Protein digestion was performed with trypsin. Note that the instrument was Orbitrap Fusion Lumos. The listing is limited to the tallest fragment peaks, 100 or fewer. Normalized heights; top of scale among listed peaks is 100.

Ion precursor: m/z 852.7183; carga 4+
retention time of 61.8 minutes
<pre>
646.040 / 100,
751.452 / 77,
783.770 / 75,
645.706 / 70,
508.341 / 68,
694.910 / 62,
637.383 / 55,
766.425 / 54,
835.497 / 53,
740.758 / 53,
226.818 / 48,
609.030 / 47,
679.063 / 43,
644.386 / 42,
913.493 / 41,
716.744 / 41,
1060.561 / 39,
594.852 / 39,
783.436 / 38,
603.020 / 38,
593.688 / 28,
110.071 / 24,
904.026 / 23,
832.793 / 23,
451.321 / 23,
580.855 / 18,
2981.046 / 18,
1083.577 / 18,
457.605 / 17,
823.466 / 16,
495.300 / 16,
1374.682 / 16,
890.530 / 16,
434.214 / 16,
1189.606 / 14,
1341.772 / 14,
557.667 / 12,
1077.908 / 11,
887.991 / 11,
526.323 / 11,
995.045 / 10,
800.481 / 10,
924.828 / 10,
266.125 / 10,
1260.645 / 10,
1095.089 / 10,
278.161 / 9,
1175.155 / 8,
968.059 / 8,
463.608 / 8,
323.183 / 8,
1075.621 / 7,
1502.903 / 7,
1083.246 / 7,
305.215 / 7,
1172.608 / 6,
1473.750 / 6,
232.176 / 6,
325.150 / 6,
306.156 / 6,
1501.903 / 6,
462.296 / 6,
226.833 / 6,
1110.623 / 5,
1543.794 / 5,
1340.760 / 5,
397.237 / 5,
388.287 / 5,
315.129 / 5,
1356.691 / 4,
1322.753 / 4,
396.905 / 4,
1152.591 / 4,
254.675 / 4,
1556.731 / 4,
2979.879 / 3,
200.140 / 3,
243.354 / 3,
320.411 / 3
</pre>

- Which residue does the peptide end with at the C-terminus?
  K (lysine).

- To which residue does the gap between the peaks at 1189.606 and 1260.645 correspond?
  Gap of 71.039 observed, consistent with residue mass 71.037 for alanine (A).

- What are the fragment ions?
  451.321 → y1 +K[TMTpro]
508.341 → y2 +G
254.675 → y2^2+
637.383 → y3 +E
766.425 → y4 +E
913.493 → y5 +F
1060.561 → y6 +F
1189.606 → y7 +E
1260.645 → y8 +A
1374.682 → y9 +N
1473.750 → y10 +V
462.296 → b3^2+ +[TMTpro]-GK[TMTpro]E
526.323 → b4^2+ +Q
594.852 → b5^2+ +H
396.905 → b5^3+
644.386 → b6^2+ +V
694.910 → b7^2+ +T
463.608 → b7^3+
1501.903 → b8 +I
751.452 → b8^2+
835.497 → b10^2+ +PA
904.026 → b11^2+ +H
603.020 → b11^3+
968.059 → b12^2+ +Q
645.706 → b12^3+
716.744 → b14^3+ +VN
783.436 → b16^3+ +AE
266.125 → int. QH
306.156 → int. PAH
315.129 → int. NAE
434.214 → int. PAHQ
110.071 → immonium H
305.215 → whole tag
397.237 → b5^3+ isotope
646.040 → b12^3+ isotope
783.770 → b16^3+ isotope
1502.903 → b8 isotope

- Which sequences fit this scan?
  [TMTpro]-GK[TMTpro]EQHVTIPAHQVNAEFFEEGK[TMTpro] - 99%

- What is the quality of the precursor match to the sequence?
  Theoretical m/z = 852.7187, thus error = -0.4 ppm.

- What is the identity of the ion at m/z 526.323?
  m/z 526.323 represents b4^2+, namely the first 4 residues (GKEQ), charge 2+.

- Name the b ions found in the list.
  b3, b4, b5, b6, b7, b8, b10, b11, b12, b14 and b16.